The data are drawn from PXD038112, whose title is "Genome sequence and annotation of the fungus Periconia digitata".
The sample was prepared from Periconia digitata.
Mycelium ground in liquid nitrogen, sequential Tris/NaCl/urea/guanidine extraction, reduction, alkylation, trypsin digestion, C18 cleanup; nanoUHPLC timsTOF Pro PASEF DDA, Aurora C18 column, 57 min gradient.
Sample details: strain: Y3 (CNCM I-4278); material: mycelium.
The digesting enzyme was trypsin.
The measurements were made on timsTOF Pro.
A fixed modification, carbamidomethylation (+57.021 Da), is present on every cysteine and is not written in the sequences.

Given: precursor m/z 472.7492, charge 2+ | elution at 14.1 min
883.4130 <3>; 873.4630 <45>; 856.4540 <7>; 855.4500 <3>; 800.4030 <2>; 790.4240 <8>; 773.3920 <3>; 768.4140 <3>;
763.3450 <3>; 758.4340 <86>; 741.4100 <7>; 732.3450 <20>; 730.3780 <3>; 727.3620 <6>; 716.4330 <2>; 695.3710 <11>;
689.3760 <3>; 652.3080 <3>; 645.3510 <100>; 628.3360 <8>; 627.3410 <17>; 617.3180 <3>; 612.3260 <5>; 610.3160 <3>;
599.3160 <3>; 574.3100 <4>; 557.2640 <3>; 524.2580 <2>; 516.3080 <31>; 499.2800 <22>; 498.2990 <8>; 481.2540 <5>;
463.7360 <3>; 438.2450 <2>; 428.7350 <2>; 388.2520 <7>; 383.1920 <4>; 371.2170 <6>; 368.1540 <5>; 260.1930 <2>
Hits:
- ADLEQQLK [high]
Modified residues: none; Chemical formula: C40H69N11O15; Calculated monoisotopic mass: 943.4975 Da; Error: -14.4 ppm; Intensity explained: 73%; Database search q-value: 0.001; From protein: Uncharacterized protein (PDIGIT_LOCUS7175, A0A9W4UFV2); Measured neutral mass: 943.484 Da; Order not shown by the fragments: L7-K8
Labelled peaks: 260.1930: y2+, 388.2520: y3+, 498.2990: y4-H2O+, 499.2800: y4-NH3+, 516.3080: y4+, 627.3410: y5-H2O+, 628.3360: y5-NH3+, 645.3510: y5+, 741.4100: y6-NH3+, 758.4340: y6+, 855.4500: y7-H2O+, 873.4630: y7+